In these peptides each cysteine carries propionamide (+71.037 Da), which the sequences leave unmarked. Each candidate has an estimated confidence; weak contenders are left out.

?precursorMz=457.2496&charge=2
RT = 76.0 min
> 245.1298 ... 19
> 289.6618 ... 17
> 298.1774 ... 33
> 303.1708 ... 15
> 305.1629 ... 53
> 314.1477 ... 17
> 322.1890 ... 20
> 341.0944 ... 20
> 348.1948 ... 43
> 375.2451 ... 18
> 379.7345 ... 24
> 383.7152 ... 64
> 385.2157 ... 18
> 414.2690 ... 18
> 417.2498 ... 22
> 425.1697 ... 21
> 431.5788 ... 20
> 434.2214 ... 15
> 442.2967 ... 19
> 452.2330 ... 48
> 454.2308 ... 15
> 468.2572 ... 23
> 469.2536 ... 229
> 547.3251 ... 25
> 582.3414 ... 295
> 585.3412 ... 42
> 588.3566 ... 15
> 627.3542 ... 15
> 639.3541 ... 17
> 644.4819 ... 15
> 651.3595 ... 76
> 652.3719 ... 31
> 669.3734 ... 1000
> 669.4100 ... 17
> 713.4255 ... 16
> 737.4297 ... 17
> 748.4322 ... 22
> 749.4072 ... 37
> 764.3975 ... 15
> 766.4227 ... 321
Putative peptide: FPSLFFR, probability 0.99
Molecular formula: C47H64N10O9
Error: -1.2 ppm
Explained intensity: 82%
Bond coverage: 5 of 6
Protein's organism: Homo sapiens
Measured neutral mass: 912.485 Da
Termini: one end was not made by the enzyme
Stretches of unproven order: F6-R7
Labelled peaks:
ion	m/z
b2	245.1298
PSL internal	298.1774
y2-17	305.1629
b3-18	314.1477
y2	322.1890
SLF internal	348.1948
y6^2	383.7152
y3-17	452.2330
y3	469.2536
y4	582.3414
y5-18	651.3595
y5	669.3734
y6-17	749.4072
y6	766.4227

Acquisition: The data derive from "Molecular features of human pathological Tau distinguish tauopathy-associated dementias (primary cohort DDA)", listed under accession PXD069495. Origin (species): Homo sapiens. The sample was digested using trypsin. Instrument of acquisition: timsTOF Pro.